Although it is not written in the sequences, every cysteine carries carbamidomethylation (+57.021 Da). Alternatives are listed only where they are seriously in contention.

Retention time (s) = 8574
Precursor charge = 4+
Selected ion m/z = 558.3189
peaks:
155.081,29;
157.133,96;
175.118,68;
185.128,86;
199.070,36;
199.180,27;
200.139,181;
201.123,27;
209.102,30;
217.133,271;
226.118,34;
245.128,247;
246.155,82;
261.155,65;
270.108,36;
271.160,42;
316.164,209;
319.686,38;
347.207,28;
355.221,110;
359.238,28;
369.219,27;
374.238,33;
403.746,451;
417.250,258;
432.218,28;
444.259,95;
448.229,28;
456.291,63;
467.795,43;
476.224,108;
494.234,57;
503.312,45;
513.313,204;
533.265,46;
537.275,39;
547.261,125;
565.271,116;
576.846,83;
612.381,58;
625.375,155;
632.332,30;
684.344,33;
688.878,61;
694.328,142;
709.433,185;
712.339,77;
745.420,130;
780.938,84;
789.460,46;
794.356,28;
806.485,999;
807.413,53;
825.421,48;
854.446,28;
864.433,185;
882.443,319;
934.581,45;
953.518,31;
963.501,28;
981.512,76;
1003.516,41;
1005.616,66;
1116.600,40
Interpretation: EAGVHAFLGVPFAKPPVGPALR (prob. 99%)
Formula: C106H164N28O25
Error: +1.9 ppm
Explained intensity: 86%
Order not shown by the fragments: E1-H5, A20-L21
Fragment annotation:
ion	m/z
int GP	155.081
int AL-28	157.133
y1	175.118
int AL	185.128
int AK	200.139
int HA	209.102
int PF-28	217.133
int GPA	226.118
int PF	245.128
int PFA	316.164
int FAK	347.207
y7^2+	355.221
y3	359.238
y8^2+	403.746
y12^3+	417.250
int PFAK	444.259
y4	456.291
y9^2+	467.795
b5-18	476.224
b5	494.234
y10^2+	503.312
y5	513.313
a6	537.275
b6-18	547.261
b6	565.271
y11^2+	576.846
y6	612.381
y12^2+	625.375
a7	684.344
b7-18	694.328
y7	709.433
b7	712.339
y8-17	789.460
y8	806.485
b8-18	807.413
b8	825.421
a9	854.446
b9-18	864.433
b9	882.443
y9	934.581
a10	953.518
b10-18	963.501
b10	981.512
y10	1005.616

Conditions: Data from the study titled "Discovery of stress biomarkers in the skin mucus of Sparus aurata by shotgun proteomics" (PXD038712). The sample comes from Sparus aurata. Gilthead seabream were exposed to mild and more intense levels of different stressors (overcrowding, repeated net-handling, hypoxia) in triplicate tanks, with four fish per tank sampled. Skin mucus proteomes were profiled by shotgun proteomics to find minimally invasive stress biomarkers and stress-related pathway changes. Recorded for this sample: material: skin mucus; treatment: hypoxia. Digestion was done with trypsin. MS/MS acquired on Q Exactive.